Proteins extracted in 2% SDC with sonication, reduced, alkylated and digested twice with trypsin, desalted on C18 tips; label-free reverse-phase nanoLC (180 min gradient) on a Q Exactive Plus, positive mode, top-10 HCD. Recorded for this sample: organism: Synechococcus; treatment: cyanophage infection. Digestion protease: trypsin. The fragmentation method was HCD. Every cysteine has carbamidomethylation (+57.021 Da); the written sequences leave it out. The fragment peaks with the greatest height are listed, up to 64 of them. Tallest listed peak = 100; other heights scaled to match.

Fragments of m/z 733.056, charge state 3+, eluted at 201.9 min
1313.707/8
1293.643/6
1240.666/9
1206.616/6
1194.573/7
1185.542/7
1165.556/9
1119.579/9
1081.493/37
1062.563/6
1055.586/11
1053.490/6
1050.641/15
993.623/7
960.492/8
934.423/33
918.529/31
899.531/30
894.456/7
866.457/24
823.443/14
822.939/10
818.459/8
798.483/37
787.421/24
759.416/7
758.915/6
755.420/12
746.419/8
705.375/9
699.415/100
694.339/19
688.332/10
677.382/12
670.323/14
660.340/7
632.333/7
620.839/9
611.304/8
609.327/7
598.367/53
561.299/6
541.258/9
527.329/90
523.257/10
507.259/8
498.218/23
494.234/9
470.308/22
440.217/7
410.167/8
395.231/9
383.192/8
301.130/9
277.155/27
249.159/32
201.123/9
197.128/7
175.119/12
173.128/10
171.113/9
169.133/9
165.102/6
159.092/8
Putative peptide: LYYTFPVGEN(+0.98)LTVTAGPVVR
Assignment confidence: 90%
Modifications: deamidation on N10; Chemical formula: C103H157N23O30; Monoisotopic mass: 2196.1467 Da; Bonds covered: 12 of 19; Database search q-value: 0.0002; Observed mass: 2196.146 Da
Fragment assignments:
  175.119 y1+ +R
  470.308 y4+ +PVV
  527.329 y5+ +G
  598.367 y6+ +A
  699.415 y7+ +T
  798.483 y8+ +V
  899.531 y9+ +T
  1313.707 y13+
  755.420 y15++ +PV
  277.155 b2+ +LY
  440.217 b3+ +Y
  688.332 b5+ +TF
  1185.542 b10+
  523.257 b4-H2O+
  670.323 b5-H2O+
  249.159 a2+
  660.340 a5+
  169.133 internal PV-CO
  173.128 internal TV-CO
  197.128 internal PV
  201.123 internal TV
  383.192 internal PVGE
  498.218 internal PVGEN(+0.98)
  611.304 internal PVGEN(+0.98)L